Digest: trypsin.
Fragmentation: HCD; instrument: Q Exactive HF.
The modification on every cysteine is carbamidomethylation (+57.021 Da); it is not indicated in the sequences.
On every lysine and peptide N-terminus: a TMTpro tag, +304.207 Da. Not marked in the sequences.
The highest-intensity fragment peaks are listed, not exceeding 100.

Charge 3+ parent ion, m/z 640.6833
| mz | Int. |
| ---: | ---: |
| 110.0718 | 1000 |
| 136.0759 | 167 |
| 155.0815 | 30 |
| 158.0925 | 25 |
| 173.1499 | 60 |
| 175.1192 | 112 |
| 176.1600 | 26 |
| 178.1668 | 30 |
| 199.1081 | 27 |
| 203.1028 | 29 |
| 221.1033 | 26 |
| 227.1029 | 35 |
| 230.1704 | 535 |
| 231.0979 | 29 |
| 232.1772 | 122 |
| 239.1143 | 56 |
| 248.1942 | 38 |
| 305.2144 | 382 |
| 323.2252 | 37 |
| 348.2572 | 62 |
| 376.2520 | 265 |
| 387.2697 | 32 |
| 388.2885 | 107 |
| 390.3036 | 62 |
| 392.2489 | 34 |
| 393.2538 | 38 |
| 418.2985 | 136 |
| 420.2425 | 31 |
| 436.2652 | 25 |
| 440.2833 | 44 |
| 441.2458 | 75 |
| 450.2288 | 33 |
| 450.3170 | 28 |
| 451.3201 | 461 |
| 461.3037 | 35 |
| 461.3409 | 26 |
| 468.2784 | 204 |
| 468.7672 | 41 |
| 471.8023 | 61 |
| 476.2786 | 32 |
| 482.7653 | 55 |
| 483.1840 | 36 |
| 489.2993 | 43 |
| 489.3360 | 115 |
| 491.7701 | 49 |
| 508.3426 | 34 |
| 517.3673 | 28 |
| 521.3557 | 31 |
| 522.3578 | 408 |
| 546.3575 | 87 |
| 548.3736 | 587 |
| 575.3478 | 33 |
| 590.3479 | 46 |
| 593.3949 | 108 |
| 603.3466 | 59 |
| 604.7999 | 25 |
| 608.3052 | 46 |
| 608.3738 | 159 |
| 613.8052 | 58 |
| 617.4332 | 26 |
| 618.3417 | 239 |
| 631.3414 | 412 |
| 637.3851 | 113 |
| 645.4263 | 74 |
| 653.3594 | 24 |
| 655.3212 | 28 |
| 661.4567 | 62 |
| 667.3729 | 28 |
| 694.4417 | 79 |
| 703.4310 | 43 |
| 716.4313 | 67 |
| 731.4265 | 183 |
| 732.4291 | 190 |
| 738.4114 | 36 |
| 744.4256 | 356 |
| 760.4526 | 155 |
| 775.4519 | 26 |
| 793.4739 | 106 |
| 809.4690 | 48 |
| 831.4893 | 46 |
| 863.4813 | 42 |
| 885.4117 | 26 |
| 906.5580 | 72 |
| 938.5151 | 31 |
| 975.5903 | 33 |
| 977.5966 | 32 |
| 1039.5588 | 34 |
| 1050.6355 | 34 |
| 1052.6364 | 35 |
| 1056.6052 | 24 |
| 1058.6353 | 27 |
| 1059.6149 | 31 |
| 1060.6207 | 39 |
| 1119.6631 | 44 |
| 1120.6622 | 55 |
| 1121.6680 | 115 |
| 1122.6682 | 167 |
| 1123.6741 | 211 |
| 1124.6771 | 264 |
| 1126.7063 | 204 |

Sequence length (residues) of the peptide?
Number of residues: 11.

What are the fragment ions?
y1 +K at 451.3201 | y2 +A at 522.3578 | y3 +A at 593.3949 | y4 +T at 694.4417 | y5 +D at 809.4690 | y6 +E at 938.5151 | y7 +T at 1039.5588 | b1 +Y at 468.2784 | b2 +Y at 631.3414 | b3 +I at 744.4256 | b4²⁺ +H at 441.2458 | b5²⁺ +T at 491.7701 | b7²⁺ +ED at 613.8052 | b4-H2O at 863.4813 | b5-H2O²⁺ at 482.7653 | b7-H2O²⁺ at 604.7999 | b8-H2O²⁺ at 655.3212 | a1 at 440.2833 | a2 at 603.3466 | a3 at 716.4313 | internal-HTED at 483.1840 | H immonium at 110.0718 | Y immonium at 136.0759 | tag ion at 305.2144

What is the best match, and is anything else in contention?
{"YYIHTEDTAAK": "99%"}